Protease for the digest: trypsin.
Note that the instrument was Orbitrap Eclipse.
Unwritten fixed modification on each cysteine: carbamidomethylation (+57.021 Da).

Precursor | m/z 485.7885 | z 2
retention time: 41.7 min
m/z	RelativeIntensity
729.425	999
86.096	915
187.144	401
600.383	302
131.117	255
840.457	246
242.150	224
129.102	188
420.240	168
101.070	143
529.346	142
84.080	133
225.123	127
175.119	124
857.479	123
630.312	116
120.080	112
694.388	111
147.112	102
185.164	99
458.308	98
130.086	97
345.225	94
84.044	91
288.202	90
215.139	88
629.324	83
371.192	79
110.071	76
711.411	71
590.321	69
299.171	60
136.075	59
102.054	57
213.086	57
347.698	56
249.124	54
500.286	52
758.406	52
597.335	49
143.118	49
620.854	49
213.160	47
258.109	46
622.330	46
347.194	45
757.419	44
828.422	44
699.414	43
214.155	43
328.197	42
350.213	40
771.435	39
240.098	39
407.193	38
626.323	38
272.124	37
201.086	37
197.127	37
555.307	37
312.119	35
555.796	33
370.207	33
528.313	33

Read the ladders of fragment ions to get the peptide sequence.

Converting the precursor at m/z 485.7885 (2+) to neutral mass gives 969.562 Da.

Reading from the C-terminal end, the y series starts at water plus a proton (19.018):
y1 175.119: +156.101 = R
y2 288.202: +113.083 = L/I
y3 345.225: +57.023 = G
y4 458.308: +113.083 = L/I
y5 529.346: +71.038 = A
y6 600.383: +71.037 = A
y7 729.425: +129.042 = E
y8 857.479: +128.054 = Q
From the last y ion up to MH+: 113.09 = L/I

b ladder from the N-terminus, baseline proton = 1.007:
b2 242.150: +241.143 = maybe L/I + Q; order not shown
b3 371.192: +129.042 = E

The sequence assigned to this spectrum is LQEAALGIR, and its computed mass is 969.561 Da. These steps cannot tell L from I.

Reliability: high, 99%
Assigned peaks: 84.044: imm E-H2O; 86.096: imm L/I; 101.070: imm Q; 102.054: imm E; 175.119: y(1); 201.086: int EA; 214.155: a(2); 225.123: b(2)-NH3; 240.098: int QE-H2O; 242.150: b(2); 258.109: int QE; 272.124: int EAA; 288.202: y(2); 328.197: y(3)-NH3; 345.225: y(3); 371.192: b(3); 420.240: y(8)-H2O^2+; 458.308: y(4); 529.346: y(5); 600.383: y(6); 711.411: y(7)-H2O; 729.425: y(7); 840.457: y(8)-NH3; 857.479: y(8)